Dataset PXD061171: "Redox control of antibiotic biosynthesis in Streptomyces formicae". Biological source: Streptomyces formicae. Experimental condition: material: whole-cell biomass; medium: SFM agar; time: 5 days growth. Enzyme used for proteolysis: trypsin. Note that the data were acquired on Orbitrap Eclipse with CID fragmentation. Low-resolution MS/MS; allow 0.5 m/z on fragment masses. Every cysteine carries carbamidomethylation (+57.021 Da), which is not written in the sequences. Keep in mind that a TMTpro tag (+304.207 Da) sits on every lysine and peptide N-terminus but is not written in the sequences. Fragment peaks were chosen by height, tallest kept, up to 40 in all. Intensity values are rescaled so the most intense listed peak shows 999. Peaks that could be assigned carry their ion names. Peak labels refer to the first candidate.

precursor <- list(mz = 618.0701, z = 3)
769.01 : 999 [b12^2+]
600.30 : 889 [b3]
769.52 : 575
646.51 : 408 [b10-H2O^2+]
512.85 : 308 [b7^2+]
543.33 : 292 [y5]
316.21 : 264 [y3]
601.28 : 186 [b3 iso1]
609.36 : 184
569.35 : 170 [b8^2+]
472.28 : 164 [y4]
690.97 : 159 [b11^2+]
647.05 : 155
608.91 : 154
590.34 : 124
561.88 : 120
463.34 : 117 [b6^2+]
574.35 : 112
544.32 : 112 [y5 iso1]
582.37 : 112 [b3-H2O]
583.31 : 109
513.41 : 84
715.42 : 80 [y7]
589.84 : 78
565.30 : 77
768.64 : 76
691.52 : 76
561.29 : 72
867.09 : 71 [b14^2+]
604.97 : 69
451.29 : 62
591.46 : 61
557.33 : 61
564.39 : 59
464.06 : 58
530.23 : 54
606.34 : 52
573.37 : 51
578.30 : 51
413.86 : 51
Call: VVPLLVVLTAARPVT - confident, 99%
Modified residues: only the fixed ones | Elemental formula: C81[13C]7H155N19[15N]2O21 | Mass error: +0.1 ppm | Bond coverage: 8 of 14 | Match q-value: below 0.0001 | Taxon: Streptomyces formicae | Measured neutral mass: 1851.188 Da